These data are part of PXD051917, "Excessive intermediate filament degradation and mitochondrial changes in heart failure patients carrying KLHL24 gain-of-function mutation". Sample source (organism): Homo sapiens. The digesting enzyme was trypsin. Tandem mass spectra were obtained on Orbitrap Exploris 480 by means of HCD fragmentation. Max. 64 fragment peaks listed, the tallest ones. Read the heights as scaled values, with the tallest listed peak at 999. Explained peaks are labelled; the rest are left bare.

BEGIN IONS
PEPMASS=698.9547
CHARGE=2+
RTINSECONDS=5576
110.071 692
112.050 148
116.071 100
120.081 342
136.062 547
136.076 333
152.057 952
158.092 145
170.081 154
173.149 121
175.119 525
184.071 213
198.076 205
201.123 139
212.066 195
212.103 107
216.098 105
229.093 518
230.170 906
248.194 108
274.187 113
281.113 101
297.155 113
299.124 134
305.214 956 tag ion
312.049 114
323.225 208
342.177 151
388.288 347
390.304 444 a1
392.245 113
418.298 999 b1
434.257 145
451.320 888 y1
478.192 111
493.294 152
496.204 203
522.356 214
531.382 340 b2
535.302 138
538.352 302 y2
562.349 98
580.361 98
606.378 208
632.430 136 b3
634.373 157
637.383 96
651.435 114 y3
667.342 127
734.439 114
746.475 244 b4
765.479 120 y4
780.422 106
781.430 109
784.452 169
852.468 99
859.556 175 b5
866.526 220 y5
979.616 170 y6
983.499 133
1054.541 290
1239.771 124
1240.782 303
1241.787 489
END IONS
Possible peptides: {"[+304.2071]-IITNLSK[+304.2071]": "probable", "[+304.2071]-ILTNLSK[+304.2071]": "unlikely"}
Molecular formula: C51[13C]14H115N11[15N]4O17
Theoretical neutral mass: 1395.8946 Da
Mass error: +0.1 ppm
Matched intensity: 31%
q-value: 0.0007
Neutral mass: 1395.895 Da
Stretches of unproven order: none